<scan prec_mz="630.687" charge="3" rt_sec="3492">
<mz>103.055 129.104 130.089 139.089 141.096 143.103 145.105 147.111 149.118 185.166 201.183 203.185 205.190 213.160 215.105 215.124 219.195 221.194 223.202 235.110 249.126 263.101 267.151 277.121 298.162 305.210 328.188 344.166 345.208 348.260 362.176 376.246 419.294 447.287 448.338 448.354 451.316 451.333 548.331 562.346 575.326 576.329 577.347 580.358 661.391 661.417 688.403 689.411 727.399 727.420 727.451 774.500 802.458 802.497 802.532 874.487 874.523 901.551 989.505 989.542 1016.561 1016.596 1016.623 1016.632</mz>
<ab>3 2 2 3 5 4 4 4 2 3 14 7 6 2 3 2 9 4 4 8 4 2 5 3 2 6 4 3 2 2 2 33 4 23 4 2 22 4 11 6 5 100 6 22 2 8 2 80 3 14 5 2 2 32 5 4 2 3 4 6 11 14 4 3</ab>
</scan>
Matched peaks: b3 at 576.329 | b4 at 689.411 | b1 at 376.246 | b5 at 802.497 | b2 at 447.287 | y1 at 451.316 | y2 at 580.358 | y3 at 727.420 | b7 at 1016.596 | a3 at 548.331 | a4 at 661.417 | y5 at 989.542 | cleaved tag at 305.210 | y2-H2O at 562.346 | a2 at 419.294 | internal-LVD at 328.188 | y4 at 874.487 | internal-LV-CO at 185.166 | b6 at 901.551 | internal-DF at 263.101 | a1 at 348.260 | internal-LV at 213.160 | a5 at 774.500
Likeliest peptide: [iTRAQ8plex]-AAEILVDFFEK[iTRAQ8plex]
Match probability: 0.99
Calculated monoisotopic mass: 1889.0760 Da | Cleavages seen: 10 of 10 | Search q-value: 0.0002 | Measured neutral mass: 1889.039 Da | Stretches of unproven order: none

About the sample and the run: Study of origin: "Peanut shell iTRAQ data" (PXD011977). The sample originates from Arachis hypogaea. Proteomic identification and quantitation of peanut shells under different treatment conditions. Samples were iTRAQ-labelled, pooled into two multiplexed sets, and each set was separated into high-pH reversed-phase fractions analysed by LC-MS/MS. Sample conditions: run type: fraction series; material: shell; extract: high-pH reversed-phase peptide fraction; itraq channels: mixed treatment conditions. Peptides were produced with trypsin as the protease. Instrument | TripleTOF 5600.